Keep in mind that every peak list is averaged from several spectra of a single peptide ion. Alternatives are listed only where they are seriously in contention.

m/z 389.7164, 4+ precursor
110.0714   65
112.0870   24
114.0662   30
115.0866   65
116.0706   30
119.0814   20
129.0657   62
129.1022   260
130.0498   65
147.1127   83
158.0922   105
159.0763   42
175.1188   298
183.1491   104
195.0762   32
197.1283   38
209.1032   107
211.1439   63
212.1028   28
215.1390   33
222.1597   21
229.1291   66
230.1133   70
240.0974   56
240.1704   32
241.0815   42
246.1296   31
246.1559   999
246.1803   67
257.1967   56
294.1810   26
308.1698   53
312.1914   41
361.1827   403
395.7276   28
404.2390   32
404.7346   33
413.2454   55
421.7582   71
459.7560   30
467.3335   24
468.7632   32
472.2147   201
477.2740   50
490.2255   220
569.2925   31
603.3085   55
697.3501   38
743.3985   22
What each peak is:
* 175.1188 = y1
* 246.1559 = y2
* 361.1827 = y3
* 490.2255 = y4
* 603.3085 = y5
* 257.1967 = b2
* 129.1022 = b2(2+)
* 467.3335 = b4
* 413.2454 = b7(2+)
* 477.2740 = b8(2+)
* 158.0922 = y1-17
* 229.1291 = y2-17
* 472.2147 = y4-18
* 240.1704 = b2-17
* 404.2390 = b7-18(2+)
* 404.7346 = b7-17(2+)
* 468.7632 = b8-17(2+)
* 183.1491 = PL-28 internal
* 197.1283 = LT-18 internal
* 211.1439 = PL internal
* 212.1028 = TQ-18 internal
* 215.1390 = LT internal
* 230.1133 = TQ internal
* 294.1810 = PLT-18 internal
* 312.1914 = PLT internal
* 569.2925 = PLTQE internal
* 697.3501 = PLTQEQ internal
* 112.0870 = immonium R-17
Peptide call: KKPLTQEQLEDAR 0.99
Mods: none; Cleavages seen: 8 of 12; Order taken from the database: P3-L4, T5-E7

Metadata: Material from Escherichia coli was analysed. The fragmentation method was HCD.